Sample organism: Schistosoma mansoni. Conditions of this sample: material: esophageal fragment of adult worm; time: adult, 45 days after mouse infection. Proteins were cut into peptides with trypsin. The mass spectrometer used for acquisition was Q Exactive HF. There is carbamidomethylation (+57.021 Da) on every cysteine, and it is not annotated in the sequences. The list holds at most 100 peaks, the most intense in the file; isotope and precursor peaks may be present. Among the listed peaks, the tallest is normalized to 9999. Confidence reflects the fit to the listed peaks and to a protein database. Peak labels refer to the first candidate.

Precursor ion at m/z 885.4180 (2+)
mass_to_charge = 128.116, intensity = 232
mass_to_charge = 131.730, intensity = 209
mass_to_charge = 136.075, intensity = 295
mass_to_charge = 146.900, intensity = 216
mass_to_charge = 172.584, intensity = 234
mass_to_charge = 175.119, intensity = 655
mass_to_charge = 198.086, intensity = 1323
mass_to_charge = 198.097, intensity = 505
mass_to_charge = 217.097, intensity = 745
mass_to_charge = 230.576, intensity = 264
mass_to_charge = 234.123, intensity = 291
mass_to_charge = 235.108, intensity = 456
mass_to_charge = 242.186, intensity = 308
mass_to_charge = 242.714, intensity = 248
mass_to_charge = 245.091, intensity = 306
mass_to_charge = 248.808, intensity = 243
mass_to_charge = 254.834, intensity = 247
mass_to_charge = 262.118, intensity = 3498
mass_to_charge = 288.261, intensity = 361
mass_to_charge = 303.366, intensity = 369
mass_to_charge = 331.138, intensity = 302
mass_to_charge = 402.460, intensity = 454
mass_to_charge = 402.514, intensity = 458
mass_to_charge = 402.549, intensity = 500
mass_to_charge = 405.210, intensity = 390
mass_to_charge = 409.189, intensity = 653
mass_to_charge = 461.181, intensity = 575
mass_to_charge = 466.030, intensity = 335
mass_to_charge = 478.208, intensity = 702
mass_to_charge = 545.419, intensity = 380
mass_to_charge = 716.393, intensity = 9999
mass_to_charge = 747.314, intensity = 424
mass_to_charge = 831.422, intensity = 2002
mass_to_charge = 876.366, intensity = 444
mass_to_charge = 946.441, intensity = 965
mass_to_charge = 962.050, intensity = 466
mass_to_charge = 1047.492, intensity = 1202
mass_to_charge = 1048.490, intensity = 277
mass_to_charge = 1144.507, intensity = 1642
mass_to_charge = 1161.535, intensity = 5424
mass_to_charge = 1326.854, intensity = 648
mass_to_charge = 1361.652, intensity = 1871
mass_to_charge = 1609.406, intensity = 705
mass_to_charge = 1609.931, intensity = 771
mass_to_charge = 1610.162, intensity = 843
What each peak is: y1 175.119, y3 405.210, y6 716.393, y7 831.422, y8 946.441, y9 1047.492, y10 1161.535, y12 1361.652, b2 262.118, b3 409.189, y10-17 1144.507, b2-17 245.091, b4-18 478.208, a2 234.123, int(FS-18) 217.097, int(FS) 235.108, y9+i 1048.490
Proposed peptides:
1. FNFSINTDDPTLTER (0.99)
Molecular formula: C77H116N20O28 | Theoretical neutral mass: 1768.8268 Da | Error: -3.0 ppm | Cleavages seen: 9 of 14 | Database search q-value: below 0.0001 | Source protein: Adenosine deaminase (A0A3Q0KEH2) | Residues: 278-292 | Species: Schistosoma mansoni | Precursor neutral mass: 1768.821 Da | Order taken from the database: F1-N2, S4-I5, P10-L12, T13-E14